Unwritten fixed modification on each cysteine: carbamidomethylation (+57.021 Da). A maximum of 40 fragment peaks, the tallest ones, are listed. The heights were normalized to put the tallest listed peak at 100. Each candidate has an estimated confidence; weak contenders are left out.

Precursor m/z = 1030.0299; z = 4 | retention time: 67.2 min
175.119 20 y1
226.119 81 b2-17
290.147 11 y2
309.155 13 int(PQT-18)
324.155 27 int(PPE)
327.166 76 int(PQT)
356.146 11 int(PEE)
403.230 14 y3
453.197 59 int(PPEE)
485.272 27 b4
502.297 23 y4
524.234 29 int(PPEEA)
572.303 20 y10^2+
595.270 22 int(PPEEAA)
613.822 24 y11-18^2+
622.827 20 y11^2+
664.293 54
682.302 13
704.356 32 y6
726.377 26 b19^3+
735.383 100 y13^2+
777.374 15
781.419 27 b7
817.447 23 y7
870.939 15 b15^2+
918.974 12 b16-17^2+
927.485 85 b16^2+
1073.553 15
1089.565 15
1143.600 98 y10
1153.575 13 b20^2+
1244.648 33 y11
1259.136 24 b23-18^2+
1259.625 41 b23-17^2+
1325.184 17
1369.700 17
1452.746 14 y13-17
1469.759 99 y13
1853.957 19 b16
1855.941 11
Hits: {"NKIEPQAPVDKDLYELPPEEAASIPQTPTQLSDVIDR": "90%"}
Error: +0.1 ppm | Explained intensity: 88% | Bonds covered: 15 of 36 | Taxon: Mycobacterium tuberculosis | Order taken from the database: N1-E4, P5-A7, P8-E15, P17-E19, A21-I24, P25-Q26, P28-Q30, S32-D33

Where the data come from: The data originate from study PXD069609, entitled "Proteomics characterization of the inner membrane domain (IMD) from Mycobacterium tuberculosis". Source species: Mycobacterium tuberculosis TBR27. Membrane fractions pelleted, SDS-PAGE short run, in-gel trypsin digestion; nanoLC on C18 column, 150 min gradient, Q Exactive DDA, HCD. Sample conditions: material: inner membrane domain fraction; medium: Middlebrook 7H9 with OADC. The digest was prepared with trypsin. Spectra from Q Exactive.